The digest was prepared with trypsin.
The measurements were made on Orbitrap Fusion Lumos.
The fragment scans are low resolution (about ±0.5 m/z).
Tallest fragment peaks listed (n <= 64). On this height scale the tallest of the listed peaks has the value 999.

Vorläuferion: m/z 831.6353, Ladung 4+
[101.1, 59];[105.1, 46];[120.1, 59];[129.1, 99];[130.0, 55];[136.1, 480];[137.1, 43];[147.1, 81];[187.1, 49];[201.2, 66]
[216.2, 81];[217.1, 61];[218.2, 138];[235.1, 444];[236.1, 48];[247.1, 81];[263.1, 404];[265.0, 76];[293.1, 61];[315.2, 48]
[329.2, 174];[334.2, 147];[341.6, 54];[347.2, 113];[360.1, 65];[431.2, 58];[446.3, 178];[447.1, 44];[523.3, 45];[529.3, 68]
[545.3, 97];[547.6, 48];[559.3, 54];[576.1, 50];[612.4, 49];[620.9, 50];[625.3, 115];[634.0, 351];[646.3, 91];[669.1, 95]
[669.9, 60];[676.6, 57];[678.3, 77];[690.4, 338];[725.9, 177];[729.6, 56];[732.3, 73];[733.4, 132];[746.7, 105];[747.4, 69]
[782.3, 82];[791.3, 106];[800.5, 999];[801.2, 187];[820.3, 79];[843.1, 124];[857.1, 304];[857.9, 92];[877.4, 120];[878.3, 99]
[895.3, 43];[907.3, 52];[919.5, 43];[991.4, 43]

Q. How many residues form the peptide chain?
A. A total of 30 residues.

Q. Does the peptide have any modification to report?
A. No, there is none to report.

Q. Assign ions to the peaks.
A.
147.1: y1
218.2: y2
347.2: y3
446.3: y4
545.3: y5
646.3: y6
733.4: y7
820.3: y8
877.4: y9
991.4: y10
263.1: b2
334.2: b3
431.2: b4
216.2: b4²⁺
620.9: b11²⁺
678.3: b12²⁺
800.5: b14²⁺
857.1: b15²⁺
129.1: y1-H2O
201.2: y2-NH3
329.2: y3-H2O
235.1: a2
120.1: imm(F)
136.1: imm(Y)
447.1: y4 M+1

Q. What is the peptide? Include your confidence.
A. DFAPSEKHEQADEDLLSQYENGSSTVVEAK (secure, 99%)